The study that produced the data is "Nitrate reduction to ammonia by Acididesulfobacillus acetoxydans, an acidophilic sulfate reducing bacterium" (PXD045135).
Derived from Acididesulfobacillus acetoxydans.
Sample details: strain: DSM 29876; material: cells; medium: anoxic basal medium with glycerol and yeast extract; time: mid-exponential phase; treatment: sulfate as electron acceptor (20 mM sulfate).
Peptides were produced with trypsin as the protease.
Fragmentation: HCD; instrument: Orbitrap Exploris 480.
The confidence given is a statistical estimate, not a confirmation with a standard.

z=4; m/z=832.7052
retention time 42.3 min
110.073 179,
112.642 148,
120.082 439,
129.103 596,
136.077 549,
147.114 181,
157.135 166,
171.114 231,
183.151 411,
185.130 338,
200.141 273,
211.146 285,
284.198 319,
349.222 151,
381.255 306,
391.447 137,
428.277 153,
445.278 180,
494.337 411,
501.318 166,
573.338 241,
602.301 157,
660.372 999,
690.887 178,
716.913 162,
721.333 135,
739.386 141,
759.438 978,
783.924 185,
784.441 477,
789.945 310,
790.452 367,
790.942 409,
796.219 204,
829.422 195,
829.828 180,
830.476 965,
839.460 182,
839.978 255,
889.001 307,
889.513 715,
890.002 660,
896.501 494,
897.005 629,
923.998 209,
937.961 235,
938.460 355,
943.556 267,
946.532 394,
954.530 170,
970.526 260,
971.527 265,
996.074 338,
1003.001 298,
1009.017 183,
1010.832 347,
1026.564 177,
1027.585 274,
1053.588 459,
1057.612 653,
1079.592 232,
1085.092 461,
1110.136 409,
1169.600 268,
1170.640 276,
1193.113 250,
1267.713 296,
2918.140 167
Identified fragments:
| m/z | ion |
|---|---|
| 147.114 | y1 |
| 445.278 | y4 |
| 573.338 | y5 |
| 660.372 | y6 |
| 759.438 | y7 |
| 830.476 | y8 |
| 943.556 | y9 |
| 1057.612 | y10 |
| 171.114 | b2 |
| 284.198 | b3 |
| 381.255 | b4 |
| 494.337 | b5 |
| 1193.113 | b23^2 |
| 129.103 | y1-H2O |
| 200.141 | y2-H2O |
| 120.082 | immonium F |
Candidate: IGLPLPITGSEATFGKDM[Oxidation]QNAINLAVSQINAK
Confidence: 0.90
PTMs: oxidation on M18
Calculated mass: 3326.7544 Da
Mass error: +11.2 ppm
Source protein: Leu/Ile/Val-binding protein family signature (DEACI_1620, A0A8S0XWE0)
Protein positions: 46-77
Protein's organism: Acididesulfobacillus acetoxydans
Neutral mass: 3326.792 Da